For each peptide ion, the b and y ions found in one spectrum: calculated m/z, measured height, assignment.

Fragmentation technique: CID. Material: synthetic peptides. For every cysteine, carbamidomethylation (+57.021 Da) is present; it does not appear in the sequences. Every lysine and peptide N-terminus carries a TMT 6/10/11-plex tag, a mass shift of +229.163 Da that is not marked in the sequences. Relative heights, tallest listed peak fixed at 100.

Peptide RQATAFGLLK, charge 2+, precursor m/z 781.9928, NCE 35
376.276 100 y1
386.271 43 b1
403.771 3 y5++
452.764 1 b6++
481.274 10 b7++
489.360 49 y2
489.813 12 y7++
514.330 7 b2
537.817 22 b8++
585.367 10 b3
589.361 1 y9++
594.359 19 b9++
602.444 20 y3
659.465 60 y4
686.415 13 b4
757.452 16 b5
806.534 40 y5
877.571 34 y6
904.520 25 b6
961.542 19 b7
978.619 24 y7
1049.656 27 y8
1074.626 38 b8
1177.714 57 y9
1187.710 79 b9

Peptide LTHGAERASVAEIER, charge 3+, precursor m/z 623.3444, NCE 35
175.119 1 y1
291.184 4 b3++
304.162 1 y2
319.695 8 b4++
343.254 7 b1
355.213 5 b5++
417.246 23 y3
419.735 5 b6++
444.302 6 b2
497.785 15 b7++
515.786 22 y9++
533.304 3 b8++
546.288 5 y4
576.820 3 b9++
580.307 3 y10++
581.361 7 b3
617.325 14 y5
638.382 3 b4
644.336 6 y12++
661.873 16 b11++
709.419 5 b5
712.866 19 y13++
716.394 6 y6
726.394 100 b12++
763.390 29 y14++
782.936 30 b13++
803.426 13 y7
838.462 14 b6
847.457 85 b14++
874.463 16 y8

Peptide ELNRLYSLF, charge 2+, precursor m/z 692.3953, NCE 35
279.170 6 y2
359.213 27 b1
371.724 30 b4++
428.266 14 b5++
472.297 15 b2
509.798 37 b6++
513.293 2 y8++
529.266 2 y4
553.314 98 b7++
586.340 35 b3
609.856 100 b8++
642.350 41 y5
742.441 7 b4
798.451 7 y6
855.525 6 b5
912.494 13 y7
1018.588 12 b6
1025.578 36 y8
1105.620 13 b7
1218.704 5 b8

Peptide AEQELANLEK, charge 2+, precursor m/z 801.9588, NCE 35
301.207 28 b1
376.276 55 y1
402.245 9 y5++
430.250 43 b2
458.787 4 y6++
505.318 36 y2
558.308 21 b3
587.337 15 y8++
618.402 34 y3
651.859 2 y9++
687.351 100 b4
732.445 45 y4
871.472 49 b6
916.567 45 y6
985.515 34 b7
1045.609 28 y7
1098.599 36 b8
1173.668 28 y8
1227.642 40 b9
1302.710 21 y9

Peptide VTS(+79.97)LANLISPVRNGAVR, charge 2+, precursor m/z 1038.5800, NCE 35
329.239 14 b1
345.224 2 y3
402.246 52 y4
430.286 12 b2
434.759 4 y8++
478.275 1 y9++
516.289 25 y5
534.817 2 y10++
597.285 5 b3
648.381 2 y12++
672.390 9 y6
683.899 15 y13++
710.369 9 b4
740.441 27 y14++
771.458 6 y7
780.939 17 b12++
781.406 24 b5
837.961 15 b13++
866.471 12 b14++
868.511 91 y8
874.464 17 y16++
895.449 45 b6
901.990 32 b15++
951.524 37 b16++
955.543 100 y9
1008.533 86 b7
1068.627 16 y10
1121.617 55 b8
1181.711 29 y11
1208.649 6 b9
1295.754 28 y12
1305.702 5 b10
1366.791 26 y13
1404.770 10 b11
1479.875 27 y14
1560.871 14 b12
1646.874 8 y15
1674.914 8 b13
1731.936 6 b14
1747.922 6 y16
1802.973 2 b15
1902.041 25 b16

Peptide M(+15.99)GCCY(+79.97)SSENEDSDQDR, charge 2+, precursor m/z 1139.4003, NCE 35
377.206 1 b1
418.204 7 y3
594.258 2 b3
620.263 8 y5
735.290 5 y6
864.333 2 y7
978.376 2 y8
1107.418 100 y9
1194.451 2 y10
1281.483 2 y11
1300.425 2 b8
1414.468 2 b9
1543.510 1 b10
1658.537 6 b11
1860.596 3 b13

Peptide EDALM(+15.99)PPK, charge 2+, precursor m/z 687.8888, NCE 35
359.213 10 b1
376.276 39 y1
473.328 14 y2
474.240 52 b2
545.277 18 b3
570.381 100 y3
658.361 45 b4
717.417 13 y4
805.396 72 b5
830.501 6 y5
901.538 24 y6
902.449 10 b6
999.502 1 b7
1016.565 6 y7

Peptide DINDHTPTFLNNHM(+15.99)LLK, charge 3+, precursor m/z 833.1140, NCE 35
345.197 10 b1
375.243 2 y4++
376.276 42 y1
412.709 4 b5++
443.773 8 y5++
458.281 6 b2
463.232 10 b6++
489.360 25 y2
500.794 6 y6++
557.816 4 y7++
562.283 6 b8++
572.324 8 b3
602.444 40 y3
614.358 6 y8++
635.817 8 b9++
687.351 88 b4
687.892 23 y9++
692.359 17 b10++
738.416 6 y10++
749.479 44 y4
786.942 67 y11++
806.402 100 b12++
824.410 17 b5
874.931 52 b13++
886.538 12 y5
905.995 44 y13++
925.458 50 b6
948.449 44 b14++
963.509 6 y14++
1000.581 8 y6
1004.991 12 b15++
1020.530 8 y15++
1061.533 17 b16++
1077.072 6 y16++
1114.624 10 y7
1123.558 4 b8
1227.708 4 y8
1270.627 4 b9
1383.711 6 b10
1497.754 4 b11
1572.877 4 y11
1611.797 2 b12

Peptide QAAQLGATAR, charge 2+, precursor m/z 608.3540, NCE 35
175.119 5 y1
246.156 5 y2
347.204 4 y3
358.229 55 b1
358.706 8 y7++
418.241 4 y4
429.266 31 b2
475.262 24 y5
500.303 30 b3
588.346 23 y6
628.362 60 b4
716.405 19 y7
741.446 39 b5
787.442 50 y8
798.467 24 b6
858.479 100 y9
869.504 34 b7
970.552 25 b8
1041.589 18 b9

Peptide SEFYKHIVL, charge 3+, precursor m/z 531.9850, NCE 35
446.245 27 b2
481.313 2 y4
557.321 44 b5++
574.855 4 y7++
593.313 2 b3
625.850 100 b6++
682.392 21 b7++